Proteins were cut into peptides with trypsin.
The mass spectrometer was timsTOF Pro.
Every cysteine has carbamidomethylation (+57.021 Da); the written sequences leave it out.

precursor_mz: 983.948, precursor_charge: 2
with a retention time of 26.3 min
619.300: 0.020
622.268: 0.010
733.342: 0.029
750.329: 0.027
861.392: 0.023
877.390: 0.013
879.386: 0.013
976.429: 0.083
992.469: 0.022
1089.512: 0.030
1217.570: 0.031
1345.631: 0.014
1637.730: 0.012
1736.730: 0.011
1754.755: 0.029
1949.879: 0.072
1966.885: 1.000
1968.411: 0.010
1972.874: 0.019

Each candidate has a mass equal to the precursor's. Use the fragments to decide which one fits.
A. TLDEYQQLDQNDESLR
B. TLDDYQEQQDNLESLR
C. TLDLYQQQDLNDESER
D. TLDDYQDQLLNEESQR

Best fit: A

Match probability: 99%
Peaks accounted for: y5 at 619.300 | y6 at 733.342 | y7 at 861.392 | y8 at 976.429 | y9 at 1089.512 | y10 at 1217.570 | y11 at 1345.631 | y13 at 1637.730 | b5 at 622.268 | b6 at 750.329 | precursor at 1966.885